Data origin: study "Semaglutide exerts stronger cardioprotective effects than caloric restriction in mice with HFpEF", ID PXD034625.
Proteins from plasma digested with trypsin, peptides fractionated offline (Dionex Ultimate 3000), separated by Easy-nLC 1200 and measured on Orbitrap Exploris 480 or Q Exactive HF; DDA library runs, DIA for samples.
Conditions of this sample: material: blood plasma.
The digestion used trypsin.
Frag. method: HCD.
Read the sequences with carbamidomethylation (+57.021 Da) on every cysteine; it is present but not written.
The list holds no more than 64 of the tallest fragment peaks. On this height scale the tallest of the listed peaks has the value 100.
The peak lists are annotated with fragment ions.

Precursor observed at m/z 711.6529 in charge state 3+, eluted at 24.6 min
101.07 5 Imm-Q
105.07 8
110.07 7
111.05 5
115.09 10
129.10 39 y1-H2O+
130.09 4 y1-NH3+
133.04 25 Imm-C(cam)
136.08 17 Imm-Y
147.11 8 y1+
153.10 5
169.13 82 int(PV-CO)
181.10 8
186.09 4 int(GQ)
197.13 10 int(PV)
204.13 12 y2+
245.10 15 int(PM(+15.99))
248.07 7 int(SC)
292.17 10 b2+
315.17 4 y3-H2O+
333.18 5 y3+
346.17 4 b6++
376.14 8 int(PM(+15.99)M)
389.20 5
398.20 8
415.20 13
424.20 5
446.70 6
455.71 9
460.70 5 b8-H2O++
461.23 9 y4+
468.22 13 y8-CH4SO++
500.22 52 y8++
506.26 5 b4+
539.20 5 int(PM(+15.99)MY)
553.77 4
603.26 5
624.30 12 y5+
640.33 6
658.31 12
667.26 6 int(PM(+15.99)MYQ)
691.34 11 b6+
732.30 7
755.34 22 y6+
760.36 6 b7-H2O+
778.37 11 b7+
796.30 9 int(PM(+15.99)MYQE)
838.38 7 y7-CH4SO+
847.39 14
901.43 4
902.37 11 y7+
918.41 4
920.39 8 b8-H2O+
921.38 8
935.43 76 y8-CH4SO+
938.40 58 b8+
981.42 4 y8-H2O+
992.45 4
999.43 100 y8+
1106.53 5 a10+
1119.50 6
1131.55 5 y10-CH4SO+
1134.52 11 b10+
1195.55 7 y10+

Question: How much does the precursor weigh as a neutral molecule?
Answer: Multiplying (m/z − 1.00728) by 3 gives a neutral mass of 2131.937 Da.

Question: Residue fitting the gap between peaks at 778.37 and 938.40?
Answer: The step is 160.03; cysteine (C) with carbamidomethylation has residue mass 160.03 and matches it.

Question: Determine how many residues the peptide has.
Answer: 18 residues.

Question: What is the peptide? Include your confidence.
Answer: {"YKVDGQSCPVPM(+15.99)MYQEGK": "fairly high", "YKVDGQSCPVPMM(+15.99)YQEGK": "very low"}
Positional isomers that this scan does not fully resolve.

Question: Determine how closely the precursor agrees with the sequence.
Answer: From the calculated m/z, 711.6532, an error of -0.4 ppm follows.

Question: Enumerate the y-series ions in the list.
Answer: y1, y2, y3, y4, y5, y6, y7, y8 and y10.